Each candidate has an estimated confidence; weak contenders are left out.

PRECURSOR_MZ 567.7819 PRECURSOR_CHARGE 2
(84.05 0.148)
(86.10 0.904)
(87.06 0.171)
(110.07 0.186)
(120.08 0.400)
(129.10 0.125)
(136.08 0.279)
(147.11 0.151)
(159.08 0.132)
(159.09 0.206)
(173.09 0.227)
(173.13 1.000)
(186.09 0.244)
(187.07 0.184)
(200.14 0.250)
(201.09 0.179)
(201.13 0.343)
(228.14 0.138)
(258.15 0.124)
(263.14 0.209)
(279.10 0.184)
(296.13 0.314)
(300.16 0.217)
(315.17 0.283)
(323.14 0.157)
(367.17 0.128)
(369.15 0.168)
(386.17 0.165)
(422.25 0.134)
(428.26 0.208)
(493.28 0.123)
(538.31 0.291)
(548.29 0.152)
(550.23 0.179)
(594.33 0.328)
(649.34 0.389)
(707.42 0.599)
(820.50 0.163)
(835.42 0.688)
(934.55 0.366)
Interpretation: DAIWTERPF, 0.99
Modified residues: none; Formula: C53H75N13O15; Theoretical neutral mass: 1133.5506 Da; Precursor error: -1.2 ppm; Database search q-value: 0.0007; Taxon: Homo sapiens
Peak assignments:
263.14: y2
548.29: y4
649.34: y5
835.42: y6
187.07: b2
300.16: b3
159.08: a2
84.05: immonium E-H2O
86.10: immonium L/I
120.08: immonium F
159.09: immonium W

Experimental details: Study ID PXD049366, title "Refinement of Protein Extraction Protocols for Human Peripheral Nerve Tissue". Species of origin: Homo sapiens. The sample: material: sural nerve tissue, fresh frozen; extract: RIPA buffer then 8 M urea, Bullet Blender; dose: 4700 µg tissue. Digest: trypsin. Spectra were acquired by HCD fragmentation; the instrument was Orbitrap Eclipse.